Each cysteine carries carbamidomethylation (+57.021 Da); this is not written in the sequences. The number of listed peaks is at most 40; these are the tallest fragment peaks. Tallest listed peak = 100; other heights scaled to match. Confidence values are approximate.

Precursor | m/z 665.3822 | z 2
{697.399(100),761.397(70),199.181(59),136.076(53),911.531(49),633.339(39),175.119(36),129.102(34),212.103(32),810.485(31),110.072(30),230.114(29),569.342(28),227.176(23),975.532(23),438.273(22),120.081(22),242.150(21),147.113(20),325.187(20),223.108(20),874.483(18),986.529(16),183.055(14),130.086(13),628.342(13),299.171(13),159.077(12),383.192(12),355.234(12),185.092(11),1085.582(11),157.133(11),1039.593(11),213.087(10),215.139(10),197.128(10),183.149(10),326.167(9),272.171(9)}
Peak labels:
y1: 175.119
y5: 633.339
y7: 761.397
y8: 874.483
y9: 975.532
b2: 227.176
b3: 355.234
y5-CH4SO: 569.342
y7-CH4SO: 697.399
y8-CH4SO: 810.485
y9-CH4SO: 911.531
y10-CH4SO: 1039.593
y10-H2O: 1085.582
b4-H2O: 438.273
a2: 199.181
internal IGA: 242.150
Interpretation: LLQTIGAPM(ox)TLR [0.99]
Molecular formula: C58H104N16O17S; Calculated mass: 1328.7486 Da; Matched intensity: 56%; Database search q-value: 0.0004; Order taken from the database: G6-A7, P8-L11

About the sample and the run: Species in the dataset: Spodoptera frugiperda and Trichoplusia ni. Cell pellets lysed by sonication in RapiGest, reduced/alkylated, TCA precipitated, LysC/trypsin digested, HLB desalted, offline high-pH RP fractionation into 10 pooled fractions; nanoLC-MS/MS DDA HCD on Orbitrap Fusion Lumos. Sample details: strain: Sf21; material: cells; extract: tryptic peptides, high pH reversed-phase prefractionated; method: MaxQuant Andromeda peak list, HCD FTMS. Protease: trypsin. Multiply charged fragments may be listed at their singly charged m/z, since the data were charge-deconvoluted.